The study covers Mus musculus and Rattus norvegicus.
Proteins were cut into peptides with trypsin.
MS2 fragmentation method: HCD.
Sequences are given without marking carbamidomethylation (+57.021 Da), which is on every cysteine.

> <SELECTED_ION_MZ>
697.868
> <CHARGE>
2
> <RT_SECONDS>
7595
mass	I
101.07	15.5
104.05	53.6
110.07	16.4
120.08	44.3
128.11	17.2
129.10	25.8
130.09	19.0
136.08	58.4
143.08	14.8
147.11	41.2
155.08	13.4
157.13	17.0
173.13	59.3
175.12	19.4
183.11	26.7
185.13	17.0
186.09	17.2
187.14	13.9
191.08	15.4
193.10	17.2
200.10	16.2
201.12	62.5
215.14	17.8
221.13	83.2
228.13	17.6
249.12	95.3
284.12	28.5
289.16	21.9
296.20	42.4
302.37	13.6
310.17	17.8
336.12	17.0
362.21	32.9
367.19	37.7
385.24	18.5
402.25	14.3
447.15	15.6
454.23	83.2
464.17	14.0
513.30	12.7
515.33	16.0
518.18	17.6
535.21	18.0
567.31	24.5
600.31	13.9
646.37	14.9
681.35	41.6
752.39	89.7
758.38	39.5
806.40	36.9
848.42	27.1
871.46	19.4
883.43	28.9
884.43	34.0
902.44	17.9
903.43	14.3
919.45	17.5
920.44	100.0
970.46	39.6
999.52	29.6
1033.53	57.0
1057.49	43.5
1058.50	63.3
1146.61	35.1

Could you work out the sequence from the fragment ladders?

Taking the precursor at m/z 697.868 with its charge of 2+, we get a neutral mass of 1393.721 Da.

Reading from the C-terminal end, the y series starts at water plus a proton (19.018):
y1 175.12: +156.10 = R
y 289.16: +114.04 = a gap consistent with N, or G + G
y 402.25: +113.09 = L/I
y 515.33: +113.08 = L/I
y 646.37: +131.04 = M
y 806.40: +160.03 = C(+57.02)
y 920.44: +114.04 = N
y 1033.53: +113.09 = L/I
y 1146.61: +113.08 = L/I
Whole peptide (MH+) minus the last y ion: 248.12 = a gap that could be F + T

b ladder, read from the N-terminal end, beginning with a proton (1.007):
b2 249.12: +248.11 = a gap that could be F + T
b3 362.21: +113.09 = L/I

Sequence with mass gaps: <248.11>LLNCMLL<114.04>R. I and L are not distinguished.

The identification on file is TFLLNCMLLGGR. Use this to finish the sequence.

TF weighs 248.116, for the gap of 248.11.
GG weighs 114.043, for the gap of 114.04.
Whole peptide: calculated 1393.721 Da, measured 1393.721.

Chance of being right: 99%
Peak identities: y_8+ 920.44 | b_2+ 249.12 | a_2+ 221.13 | y_9+ 1033.53 | imm(M) 104.05 | imm(F) 120.08 | y_7+ 806.40 | y_10+ 1146.61 | b_3+ 362.21 | y_3+ 289.16 | y_1+ 175.12 | int. LGG 228.13 | y_5+ 515.33 | y_6+ 646.37 | y_4+ 402.25
Looks chimeric with: VTIAQGYDALSSMANISGYK, charge 3, m/z 697.01; its peaks: y_1+ 147.11 | b_2+ 201.12 | y_2+ 310.17 | y_3+ 367.19 | b_4+ 385.24 | y_4+ 454.23 | b_5+ 513.30 | y_5+ 567.31 | y_6+ 681.35 | y_7+ 752.39 | b_8+ 848.42 | y_8+ 883.43 | b_9+ 919.45 | y_9+ 970.46 | y_10+ 1057.49